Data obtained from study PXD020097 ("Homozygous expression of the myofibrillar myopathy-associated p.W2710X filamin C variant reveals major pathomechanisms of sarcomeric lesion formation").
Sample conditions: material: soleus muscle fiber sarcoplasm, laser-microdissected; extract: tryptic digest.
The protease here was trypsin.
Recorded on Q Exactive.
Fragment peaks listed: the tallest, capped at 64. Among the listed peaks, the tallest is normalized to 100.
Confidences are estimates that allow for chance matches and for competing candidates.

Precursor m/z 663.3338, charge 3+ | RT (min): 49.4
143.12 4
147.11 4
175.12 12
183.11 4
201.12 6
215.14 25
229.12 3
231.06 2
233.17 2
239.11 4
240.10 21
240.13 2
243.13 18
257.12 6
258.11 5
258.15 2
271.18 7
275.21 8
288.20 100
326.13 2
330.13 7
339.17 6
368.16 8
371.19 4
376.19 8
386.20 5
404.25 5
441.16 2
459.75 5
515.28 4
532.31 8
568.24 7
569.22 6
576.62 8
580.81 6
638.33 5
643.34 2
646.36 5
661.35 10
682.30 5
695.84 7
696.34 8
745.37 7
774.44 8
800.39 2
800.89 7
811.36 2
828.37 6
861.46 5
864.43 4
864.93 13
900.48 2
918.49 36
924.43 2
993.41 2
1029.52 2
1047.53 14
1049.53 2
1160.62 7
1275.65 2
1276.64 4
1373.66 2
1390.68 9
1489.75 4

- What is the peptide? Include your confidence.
  LEQQVDDLEGSLEQEKK
Estimated probability: 99%

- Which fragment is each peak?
  918.49 is y8; 215.14 is a2; 240.10 is internal EQ-H2O; 243.13 is b2; 1047.53 is y9; 864.93 is y15-NH3++; 661.35 is y5; 1390.68 is y12; 696.34 is y12++ isotope; 275.21 is y2; 774.44 is y6; 532.31 is y4; 695.84 is y12++; 1160.62 is y10; 745.37 is y13++; 800.89 is y14-NH3++; 330.13 is internal VDD; 828.37 is b7; 257.12 is internal QQ; 201.12 is internal SL; 580.81 is y10++; 386.20 is internal QEK; 459.75 is y8++; 861.46 is y7; 258.11 is internal EQ; 638.33 is y11++; 404.25 is y3; 864.43 is y15-H2O++; 147.11 is y1; 515.28 is y4-NH3; 183.11 is internal SL-H2O; 371.19 is b3; 229.12 is internal DL; 900.48 is y8-H2O; 643.34 is y5-H2O; 1029.52 is y9-H2O; 231.06 is internal DD; 924.43 is b8-NH3; 258.15 is y4-NH3++; 800.39 is y14-H2O++; 1275.65 is y11